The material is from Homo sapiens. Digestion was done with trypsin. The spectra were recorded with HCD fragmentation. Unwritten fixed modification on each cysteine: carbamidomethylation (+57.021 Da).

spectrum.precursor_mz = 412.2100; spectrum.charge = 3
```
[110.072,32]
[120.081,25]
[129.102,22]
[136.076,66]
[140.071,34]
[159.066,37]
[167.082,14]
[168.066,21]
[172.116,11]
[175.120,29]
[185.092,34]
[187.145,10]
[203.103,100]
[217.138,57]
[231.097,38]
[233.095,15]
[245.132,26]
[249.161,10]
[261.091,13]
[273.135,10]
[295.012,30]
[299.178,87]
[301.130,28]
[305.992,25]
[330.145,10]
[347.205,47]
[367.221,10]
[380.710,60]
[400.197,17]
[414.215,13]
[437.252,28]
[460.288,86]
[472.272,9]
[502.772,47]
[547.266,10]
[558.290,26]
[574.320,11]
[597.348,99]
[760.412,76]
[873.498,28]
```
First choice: TEMLYHLTAR
Confidence in the match: 90%
Modifications: none; Formula: C54H87N15O16S; Monoisotopic mass: 1233.6176 Da; Mass error: -7.6 ppm; Bond coverage: 7 of 9; From protein: DNA repair protein XRCC2 (XRCC2, O43543); Residues: 55-64; Taxon: Homo sapiens; Measured neutral mass: 1233.608 Da; Residues the ladder does not order: T1-E2, T8-A9
Fragment assignments:
m/z 175.120: y1
m/z 347.205: y3
m/z 460.288: y4
m/z 597.348: y5
m/z 299.178: y5²⁺
m/z 760.412: y6
m/z 380.710: y6²⁺
m/z 873.498: y7
m/z 437.252: y7²⁺
m/z 502.772: y8²⁺
m/z 231.097: b2
m/z 558.290: y9-H2O²⁺
m/z 203.103: a2
m/z 217.138: internal ML-CO
m/z 233.095: internal EM-CO
m/z 245.132: internal ML
m/z 261.091: internal EM
m/z 273.135: internal YH-CO
m/z 301.130: internal YH
m/z 414.215: internal LYH
m/z 110.072: imm(H)
m/z 136.076: imm(Y)